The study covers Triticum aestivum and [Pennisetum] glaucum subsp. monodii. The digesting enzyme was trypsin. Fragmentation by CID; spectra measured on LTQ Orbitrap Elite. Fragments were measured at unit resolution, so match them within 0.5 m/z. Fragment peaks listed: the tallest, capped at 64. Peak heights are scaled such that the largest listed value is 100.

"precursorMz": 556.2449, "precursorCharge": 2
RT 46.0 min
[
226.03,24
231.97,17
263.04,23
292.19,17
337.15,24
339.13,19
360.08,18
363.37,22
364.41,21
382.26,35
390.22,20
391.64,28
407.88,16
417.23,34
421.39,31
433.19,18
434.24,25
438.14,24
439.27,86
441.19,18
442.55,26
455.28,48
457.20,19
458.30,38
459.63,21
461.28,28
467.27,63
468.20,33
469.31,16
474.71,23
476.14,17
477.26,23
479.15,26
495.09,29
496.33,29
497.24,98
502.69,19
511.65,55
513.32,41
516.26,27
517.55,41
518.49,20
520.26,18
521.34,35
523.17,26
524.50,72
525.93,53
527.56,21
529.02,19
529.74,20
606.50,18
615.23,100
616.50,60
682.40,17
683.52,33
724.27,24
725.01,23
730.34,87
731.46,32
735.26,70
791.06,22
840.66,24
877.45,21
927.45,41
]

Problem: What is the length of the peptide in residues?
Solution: Residues: 10.

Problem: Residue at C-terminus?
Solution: R, that is, arginine.

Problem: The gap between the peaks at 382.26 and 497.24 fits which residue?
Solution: Delta = 114.98; match: aspartate (D) (residue mass 115.03).

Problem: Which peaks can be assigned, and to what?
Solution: y2+ (231.97), y3+ (360.08), y4+ (417.23), y6+ (615.23), y7+ (730.34), y8+ (877.45), y8++ (439.27), y9++ (474.71), b3+ (382.26), b4+ (497.24), b4-H2O+ (479.15), y7+ M+1 (731.46)

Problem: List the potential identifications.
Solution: YAM(ox)DPTGQGR (99%)